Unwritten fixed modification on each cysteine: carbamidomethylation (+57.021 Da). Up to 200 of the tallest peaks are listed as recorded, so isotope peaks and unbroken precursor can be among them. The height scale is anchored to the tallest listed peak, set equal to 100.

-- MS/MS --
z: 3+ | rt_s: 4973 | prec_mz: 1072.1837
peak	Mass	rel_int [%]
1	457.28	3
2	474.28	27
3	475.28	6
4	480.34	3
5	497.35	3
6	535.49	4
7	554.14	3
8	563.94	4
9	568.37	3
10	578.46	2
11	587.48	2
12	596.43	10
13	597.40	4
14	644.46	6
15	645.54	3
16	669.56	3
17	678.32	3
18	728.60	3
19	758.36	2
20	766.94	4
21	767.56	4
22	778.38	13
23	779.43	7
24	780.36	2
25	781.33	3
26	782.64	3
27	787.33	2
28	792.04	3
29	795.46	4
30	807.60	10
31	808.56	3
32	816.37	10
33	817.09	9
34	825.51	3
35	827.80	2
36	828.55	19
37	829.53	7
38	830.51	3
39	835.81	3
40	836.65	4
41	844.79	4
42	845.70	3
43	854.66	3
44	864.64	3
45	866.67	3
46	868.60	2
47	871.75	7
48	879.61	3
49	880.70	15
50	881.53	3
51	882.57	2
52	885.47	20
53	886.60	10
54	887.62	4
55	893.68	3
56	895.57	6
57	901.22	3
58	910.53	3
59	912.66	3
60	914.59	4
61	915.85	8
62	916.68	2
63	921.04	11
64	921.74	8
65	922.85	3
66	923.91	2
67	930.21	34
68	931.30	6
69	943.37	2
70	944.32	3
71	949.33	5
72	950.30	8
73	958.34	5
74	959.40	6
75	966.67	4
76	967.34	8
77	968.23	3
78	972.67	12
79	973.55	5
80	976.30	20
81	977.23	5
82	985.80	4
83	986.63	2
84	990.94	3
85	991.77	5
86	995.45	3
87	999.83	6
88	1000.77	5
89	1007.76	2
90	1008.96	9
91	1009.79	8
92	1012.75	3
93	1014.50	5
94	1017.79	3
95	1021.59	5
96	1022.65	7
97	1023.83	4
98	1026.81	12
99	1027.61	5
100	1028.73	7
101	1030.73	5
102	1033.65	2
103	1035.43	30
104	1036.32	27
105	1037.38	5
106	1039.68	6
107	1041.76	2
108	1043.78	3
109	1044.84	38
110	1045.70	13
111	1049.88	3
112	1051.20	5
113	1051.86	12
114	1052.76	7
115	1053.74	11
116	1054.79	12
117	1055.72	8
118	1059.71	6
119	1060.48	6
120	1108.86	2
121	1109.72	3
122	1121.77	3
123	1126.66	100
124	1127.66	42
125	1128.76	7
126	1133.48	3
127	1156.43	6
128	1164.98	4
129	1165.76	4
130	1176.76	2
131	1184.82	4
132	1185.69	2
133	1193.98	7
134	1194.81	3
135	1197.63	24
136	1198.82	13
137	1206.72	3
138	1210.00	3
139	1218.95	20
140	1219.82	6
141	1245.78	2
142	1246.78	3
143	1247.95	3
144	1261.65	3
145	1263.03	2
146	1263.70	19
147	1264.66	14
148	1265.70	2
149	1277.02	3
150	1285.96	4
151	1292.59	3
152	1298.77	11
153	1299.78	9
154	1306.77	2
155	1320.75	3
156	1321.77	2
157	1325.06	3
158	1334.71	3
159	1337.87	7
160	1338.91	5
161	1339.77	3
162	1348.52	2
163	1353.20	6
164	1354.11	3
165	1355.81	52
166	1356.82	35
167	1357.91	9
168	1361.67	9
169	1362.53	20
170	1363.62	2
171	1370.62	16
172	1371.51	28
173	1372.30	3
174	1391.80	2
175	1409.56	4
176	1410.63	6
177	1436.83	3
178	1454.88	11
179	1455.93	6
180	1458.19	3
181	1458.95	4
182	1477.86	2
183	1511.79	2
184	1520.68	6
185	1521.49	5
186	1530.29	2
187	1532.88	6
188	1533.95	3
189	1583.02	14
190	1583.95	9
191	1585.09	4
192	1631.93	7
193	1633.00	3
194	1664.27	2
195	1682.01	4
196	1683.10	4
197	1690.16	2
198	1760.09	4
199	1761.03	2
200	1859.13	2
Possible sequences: unknown

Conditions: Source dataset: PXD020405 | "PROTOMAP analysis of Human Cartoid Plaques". The sample under study is from Homo sapiens. Recorded for this sample: material: carotid atherosclerotic plaque tissue; clinical group: carotid atherosclerosis; method: SDS-PAGE in-gel tryptic digest, label-free LC-MS/MS; fraction: gel band 1. Enzyme: trypsin. Fragmentation = CID. Fragments were measured at unit resolution, so match them within 0.5 m/z.